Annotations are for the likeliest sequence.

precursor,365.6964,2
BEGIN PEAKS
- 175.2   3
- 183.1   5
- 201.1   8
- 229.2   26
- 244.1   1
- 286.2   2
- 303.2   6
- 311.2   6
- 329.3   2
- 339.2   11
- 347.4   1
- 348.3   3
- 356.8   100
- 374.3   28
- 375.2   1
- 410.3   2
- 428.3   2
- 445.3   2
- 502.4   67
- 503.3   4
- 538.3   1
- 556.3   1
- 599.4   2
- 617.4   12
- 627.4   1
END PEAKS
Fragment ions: 175.2 -> y1 +R; 303.2 -> y2 +Q; 374.3 -> y3 +A; 445.3 -> y4 +A; 502.4 -> y5 +G; 617.4 -> y6 +D; 229.2 -> b2 +LD; 556.3 -> b6; 599.4 -> y6-H2O; 339.2 -> b4-H2O; 410.3 -> b5-H2O; 538.3 -> b6-H2O; 201.1 -> a2; 356.8 -> precursor-H2O++; 375.2 -> y3 13C; 503.3 -> y5 13C
Top hit: LDGAAQR (99%)
Modifications: none
Molecular formula: C29H51N11O11
Backbone bonds with an ion: 6 of 6
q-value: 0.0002
Protein match: Glyceraldehyde-3-phosphate dehydrogenase (gapA, Q181T9)
Protein positions: 228-234
Neutral mass: 729.378 Da
Order not shown by the fragments: none

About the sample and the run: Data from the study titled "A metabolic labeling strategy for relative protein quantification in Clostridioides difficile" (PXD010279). Source species: Clostridioides difficile 630. Conditions of this sample: strain: 630Δerm; material: cells; extract: cytosolic protein fraction; medium: brain heart infusion (BHI) complex medium; time: late exponential phase; internal standard: 15N-labelled cells grown on 15N-CDCM. Enzyme: trypsin. Instrument and fragmentation method: LTQ Orbitrap Velos, CID. Expect fragment mass errors of up to 0.5 m/z.